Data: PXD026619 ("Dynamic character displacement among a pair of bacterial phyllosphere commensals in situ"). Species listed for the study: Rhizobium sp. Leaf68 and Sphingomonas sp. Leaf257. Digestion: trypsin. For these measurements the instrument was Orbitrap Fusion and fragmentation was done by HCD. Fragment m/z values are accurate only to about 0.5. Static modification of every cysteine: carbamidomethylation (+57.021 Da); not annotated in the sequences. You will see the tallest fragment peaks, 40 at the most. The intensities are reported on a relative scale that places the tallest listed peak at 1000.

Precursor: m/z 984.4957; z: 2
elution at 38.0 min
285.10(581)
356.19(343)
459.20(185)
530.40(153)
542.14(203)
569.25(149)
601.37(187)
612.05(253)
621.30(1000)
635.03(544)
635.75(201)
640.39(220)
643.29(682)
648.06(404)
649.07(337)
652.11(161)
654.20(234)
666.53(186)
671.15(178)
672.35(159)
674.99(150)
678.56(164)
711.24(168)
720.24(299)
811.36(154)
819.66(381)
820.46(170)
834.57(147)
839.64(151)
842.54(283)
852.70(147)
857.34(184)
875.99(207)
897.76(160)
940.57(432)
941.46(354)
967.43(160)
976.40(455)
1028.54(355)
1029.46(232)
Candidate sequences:
#1 FHAGEEKNDPELAAQIAK (99%)
Modified residues: none; Calculated monoisotopic mass: 1966.9749 Da; Bond coverage: 10 of 17; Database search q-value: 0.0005; Protein match: Phosphoglycerate kinase (pgk, A0ABU5LNN6); Protein positions: 122-139; Precursor neutral mass: 1966.977 Da
Peak identities: 459.20 -> y4, 530.40 -> y5 +A, 601.37 -> y6 +A, 940.57 -> y9 +PEL, 842.54 -> y16++, 285.10 -> b2 +FH, 356.19 -> b3 +A, 542.14 -> b5 +GE, 671.15 -> b6 +E, 1028.54 -> b9 +KND, 819.66 -> b15++, 875.99 -> b16++ +I, 643.29 -> a6, 1029.46 -> b9 iso1